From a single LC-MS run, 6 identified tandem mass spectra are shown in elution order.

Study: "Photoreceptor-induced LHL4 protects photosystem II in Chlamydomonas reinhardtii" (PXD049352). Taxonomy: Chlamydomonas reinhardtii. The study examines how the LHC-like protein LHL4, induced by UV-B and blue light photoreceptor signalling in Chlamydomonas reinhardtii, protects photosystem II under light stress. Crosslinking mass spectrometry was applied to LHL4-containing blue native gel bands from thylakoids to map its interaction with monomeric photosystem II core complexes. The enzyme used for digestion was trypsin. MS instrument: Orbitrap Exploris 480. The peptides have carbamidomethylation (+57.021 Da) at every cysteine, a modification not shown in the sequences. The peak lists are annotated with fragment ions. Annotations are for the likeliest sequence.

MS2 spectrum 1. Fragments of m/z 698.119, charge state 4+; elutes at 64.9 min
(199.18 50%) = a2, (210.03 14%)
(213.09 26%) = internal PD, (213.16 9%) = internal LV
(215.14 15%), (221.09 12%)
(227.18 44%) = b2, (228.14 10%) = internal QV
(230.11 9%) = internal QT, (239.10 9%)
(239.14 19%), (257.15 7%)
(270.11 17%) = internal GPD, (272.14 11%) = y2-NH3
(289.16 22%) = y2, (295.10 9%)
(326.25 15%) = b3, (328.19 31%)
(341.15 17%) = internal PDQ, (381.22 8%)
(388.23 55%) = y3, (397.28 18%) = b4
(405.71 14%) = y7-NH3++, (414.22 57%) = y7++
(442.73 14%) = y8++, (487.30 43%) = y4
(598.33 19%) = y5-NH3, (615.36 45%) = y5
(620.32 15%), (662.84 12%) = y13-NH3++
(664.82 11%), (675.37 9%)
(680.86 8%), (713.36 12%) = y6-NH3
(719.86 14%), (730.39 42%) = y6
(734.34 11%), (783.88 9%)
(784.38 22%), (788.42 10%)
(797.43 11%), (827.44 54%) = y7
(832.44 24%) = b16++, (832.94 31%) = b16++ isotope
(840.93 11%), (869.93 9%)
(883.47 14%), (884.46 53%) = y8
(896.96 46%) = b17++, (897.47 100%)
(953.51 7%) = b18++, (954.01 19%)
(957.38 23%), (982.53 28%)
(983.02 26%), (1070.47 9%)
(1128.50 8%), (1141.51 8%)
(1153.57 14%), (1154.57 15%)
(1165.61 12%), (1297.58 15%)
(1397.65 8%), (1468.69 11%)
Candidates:
1. LLVAVSEVHRDQTSGAELGPDQVVNR - 90%
PTMs: none
Monoisotopic mass: 2788.4468 Da
Share of listed intensity explained: 57%
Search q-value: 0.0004
Protein's organism: Chlamydomonas reinhardtii

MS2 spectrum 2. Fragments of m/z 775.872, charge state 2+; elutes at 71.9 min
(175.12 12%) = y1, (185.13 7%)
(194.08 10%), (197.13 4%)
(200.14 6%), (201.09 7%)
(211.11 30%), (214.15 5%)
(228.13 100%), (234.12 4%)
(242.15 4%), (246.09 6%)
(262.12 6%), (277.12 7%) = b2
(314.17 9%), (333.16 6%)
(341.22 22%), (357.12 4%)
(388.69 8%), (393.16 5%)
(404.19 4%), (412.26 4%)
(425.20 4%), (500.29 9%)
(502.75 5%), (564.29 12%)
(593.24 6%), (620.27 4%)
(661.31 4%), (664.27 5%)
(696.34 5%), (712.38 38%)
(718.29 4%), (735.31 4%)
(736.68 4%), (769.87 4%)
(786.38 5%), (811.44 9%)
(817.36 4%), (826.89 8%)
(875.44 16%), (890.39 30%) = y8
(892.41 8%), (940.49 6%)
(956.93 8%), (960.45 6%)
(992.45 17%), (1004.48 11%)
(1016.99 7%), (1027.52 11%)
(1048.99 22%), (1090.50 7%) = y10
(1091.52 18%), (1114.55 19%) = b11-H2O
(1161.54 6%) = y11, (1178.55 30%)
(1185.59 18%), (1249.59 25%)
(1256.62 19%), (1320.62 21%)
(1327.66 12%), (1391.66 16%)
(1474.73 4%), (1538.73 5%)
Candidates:
1. FELASLPGTSEEDR - 90%
PTMs: none
Monoisotopic mass: 1549.7260 Da
Share of listed intensity explained: 11%
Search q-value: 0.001
Protein's organism: Chlamydomonas reinhardtii

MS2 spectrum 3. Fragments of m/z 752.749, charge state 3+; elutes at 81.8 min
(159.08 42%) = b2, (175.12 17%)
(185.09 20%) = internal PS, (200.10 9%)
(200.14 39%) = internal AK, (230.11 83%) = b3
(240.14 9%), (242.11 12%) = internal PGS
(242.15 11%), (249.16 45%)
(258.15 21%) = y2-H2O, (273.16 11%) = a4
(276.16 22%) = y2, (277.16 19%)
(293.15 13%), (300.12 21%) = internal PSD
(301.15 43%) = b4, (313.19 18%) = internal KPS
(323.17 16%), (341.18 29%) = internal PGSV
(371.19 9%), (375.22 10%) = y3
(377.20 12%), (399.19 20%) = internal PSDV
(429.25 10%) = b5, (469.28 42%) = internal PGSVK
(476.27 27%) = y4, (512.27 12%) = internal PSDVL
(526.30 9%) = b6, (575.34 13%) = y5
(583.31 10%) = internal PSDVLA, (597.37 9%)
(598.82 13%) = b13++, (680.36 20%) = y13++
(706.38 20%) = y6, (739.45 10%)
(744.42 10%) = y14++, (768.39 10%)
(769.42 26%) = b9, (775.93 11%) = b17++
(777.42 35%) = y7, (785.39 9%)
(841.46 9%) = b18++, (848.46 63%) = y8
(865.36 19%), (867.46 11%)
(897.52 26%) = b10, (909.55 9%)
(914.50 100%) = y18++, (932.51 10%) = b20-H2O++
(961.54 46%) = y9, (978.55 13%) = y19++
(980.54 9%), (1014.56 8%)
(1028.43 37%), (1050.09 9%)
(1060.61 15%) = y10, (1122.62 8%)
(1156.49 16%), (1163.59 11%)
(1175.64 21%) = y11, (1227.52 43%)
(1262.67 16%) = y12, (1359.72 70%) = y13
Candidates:
1. SAAAKPGSVKPSDVLAAMVTVEK - 99%
PTMs: none
Monoisotopic mass: 2255.2195 Da
Share of listed intensity explained: 73%
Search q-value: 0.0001
Protein's organism: Chlamydomonas reinhardtii

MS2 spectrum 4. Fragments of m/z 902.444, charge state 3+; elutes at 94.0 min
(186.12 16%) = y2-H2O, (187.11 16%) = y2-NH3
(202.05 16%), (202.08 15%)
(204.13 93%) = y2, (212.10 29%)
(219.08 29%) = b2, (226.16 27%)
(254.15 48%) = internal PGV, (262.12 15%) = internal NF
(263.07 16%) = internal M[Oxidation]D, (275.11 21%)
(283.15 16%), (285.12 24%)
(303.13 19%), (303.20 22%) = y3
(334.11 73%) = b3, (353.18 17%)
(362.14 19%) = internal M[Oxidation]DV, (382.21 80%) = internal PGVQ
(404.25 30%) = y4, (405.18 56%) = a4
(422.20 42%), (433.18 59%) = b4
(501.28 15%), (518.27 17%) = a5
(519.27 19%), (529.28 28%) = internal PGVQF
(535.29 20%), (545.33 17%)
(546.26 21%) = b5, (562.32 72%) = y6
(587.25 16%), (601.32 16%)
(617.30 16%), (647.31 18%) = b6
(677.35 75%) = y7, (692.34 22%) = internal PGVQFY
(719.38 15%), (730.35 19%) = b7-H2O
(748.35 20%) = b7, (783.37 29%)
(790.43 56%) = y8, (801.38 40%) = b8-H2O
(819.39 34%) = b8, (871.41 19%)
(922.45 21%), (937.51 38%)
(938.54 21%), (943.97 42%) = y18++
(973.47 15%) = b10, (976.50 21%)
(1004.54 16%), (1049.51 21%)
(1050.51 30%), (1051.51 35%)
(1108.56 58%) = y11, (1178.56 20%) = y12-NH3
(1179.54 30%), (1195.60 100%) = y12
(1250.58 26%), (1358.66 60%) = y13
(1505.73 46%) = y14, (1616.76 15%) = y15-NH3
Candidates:
1. AM[Oxidation]DVLTTAPGVQFYSGNFLDGTTVGK - 99%
PTMs: oxidation on M2
Monoisotopic mass: 2704.3054 Da
Share of listed intensity explained: 67%
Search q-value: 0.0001
Protein's organism: Chlamydomonas reinhardtii

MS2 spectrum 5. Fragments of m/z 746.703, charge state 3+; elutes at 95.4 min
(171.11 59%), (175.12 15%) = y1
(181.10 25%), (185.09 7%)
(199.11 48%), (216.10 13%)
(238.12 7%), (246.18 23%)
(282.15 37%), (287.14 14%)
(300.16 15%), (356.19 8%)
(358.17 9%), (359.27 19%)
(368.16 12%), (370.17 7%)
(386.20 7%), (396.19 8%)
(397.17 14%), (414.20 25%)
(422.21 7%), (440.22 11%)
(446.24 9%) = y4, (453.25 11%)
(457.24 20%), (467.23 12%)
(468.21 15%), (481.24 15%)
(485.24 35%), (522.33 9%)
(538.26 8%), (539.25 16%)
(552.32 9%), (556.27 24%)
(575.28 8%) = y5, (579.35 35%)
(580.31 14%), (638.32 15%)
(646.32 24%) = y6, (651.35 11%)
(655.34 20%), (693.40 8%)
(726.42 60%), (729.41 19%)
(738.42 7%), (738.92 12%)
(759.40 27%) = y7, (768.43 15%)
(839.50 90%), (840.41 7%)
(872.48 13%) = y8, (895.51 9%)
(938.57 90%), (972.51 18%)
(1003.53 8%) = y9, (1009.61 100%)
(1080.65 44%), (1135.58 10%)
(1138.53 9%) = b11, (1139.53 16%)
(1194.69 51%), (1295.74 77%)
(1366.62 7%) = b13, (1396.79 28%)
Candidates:
1. VPTPAYYGTMGPMIIAEVGDR - 90%
PTMs: none
Monoisotopic mass: 2237.0861 Da
Share of listed intensity explained: 8%
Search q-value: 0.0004
Protein's organism: Chlamydomonas reinhardtii

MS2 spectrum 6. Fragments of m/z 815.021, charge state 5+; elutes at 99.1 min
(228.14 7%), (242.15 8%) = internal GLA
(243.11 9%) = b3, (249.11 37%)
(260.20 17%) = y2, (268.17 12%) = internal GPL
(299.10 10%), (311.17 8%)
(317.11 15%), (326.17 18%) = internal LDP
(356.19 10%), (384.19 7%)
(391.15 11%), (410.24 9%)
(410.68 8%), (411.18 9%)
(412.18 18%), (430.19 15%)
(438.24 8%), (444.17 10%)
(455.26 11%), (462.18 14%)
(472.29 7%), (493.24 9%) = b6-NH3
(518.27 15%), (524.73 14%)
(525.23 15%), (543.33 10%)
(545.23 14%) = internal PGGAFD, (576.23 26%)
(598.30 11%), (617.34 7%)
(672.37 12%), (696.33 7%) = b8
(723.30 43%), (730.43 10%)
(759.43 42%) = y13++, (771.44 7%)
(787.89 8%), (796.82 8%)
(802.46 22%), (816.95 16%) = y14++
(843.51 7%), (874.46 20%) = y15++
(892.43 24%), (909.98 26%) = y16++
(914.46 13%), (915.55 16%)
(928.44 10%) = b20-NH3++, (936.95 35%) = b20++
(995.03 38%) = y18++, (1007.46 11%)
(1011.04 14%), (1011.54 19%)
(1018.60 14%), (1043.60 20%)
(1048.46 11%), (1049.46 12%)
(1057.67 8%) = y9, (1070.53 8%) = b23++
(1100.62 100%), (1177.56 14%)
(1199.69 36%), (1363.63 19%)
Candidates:
1. ANGGPLGEGLDPLHPGGAFDPLGLADDPDTFAELKVKEIK - 90%
PTMs: none
Monoisotopic mass: 4070.0637 Da
Share of listed intensity explained: 28%
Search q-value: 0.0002